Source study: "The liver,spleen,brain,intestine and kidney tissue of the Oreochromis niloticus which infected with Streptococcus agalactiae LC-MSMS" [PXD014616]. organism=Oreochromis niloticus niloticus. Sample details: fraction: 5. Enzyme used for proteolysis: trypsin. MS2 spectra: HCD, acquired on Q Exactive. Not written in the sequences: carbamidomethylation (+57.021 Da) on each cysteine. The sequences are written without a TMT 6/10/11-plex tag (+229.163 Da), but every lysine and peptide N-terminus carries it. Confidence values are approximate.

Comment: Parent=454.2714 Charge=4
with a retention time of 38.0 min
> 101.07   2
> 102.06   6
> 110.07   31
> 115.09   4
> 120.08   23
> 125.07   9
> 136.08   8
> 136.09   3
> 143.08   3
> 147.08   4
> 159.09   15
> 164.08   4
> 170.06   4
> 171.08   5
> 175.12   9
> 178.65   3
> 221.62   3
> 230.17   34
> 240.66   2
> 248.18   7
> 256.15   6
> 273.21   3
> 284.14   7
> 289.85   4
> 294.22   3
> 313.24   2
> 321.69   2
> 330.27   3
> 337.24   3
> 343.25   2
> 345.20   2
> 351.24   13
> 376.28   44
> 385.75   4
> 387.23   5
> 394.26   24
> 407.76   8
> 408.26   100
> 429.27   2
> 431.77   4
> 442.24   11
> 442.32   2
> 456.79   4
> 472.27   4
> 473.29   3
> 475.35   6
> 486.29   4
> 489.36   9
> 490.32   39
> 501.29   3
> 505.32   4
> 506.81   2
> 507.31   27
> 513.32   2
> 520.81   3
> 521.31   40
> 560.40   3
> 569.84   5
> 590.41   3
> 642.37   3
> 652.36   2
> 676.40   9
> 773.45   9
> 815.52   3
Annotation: 102.06 is imm E | 159.09 is imm W | 230.17 is intact tag | 256.15 is PW-CO internal | 284.14 is PW internal | 294.22 is b1++ | 351.24 is b2++ | 376.28 is y1 | 387.23 is y4++ | 408.26 is b3++ | 456.79 is b4++ | 473.29 is y2-NH3 | 490.32 is y2 | 521.31 is b5++ | 569.84 is b6++ | 676.40 is y3 | 773.45 is y4 | 815.52 is b3
Candidate: KNNPEPWNK
Probability correct: 99%
Also possible: n/a
Elemental formula: C74[13C]12H135N18[15N]3O21 | Precursor mass error: +6.0 ppm | Bonds covered: 8 of 8 | Observed mass: 1813.056 Da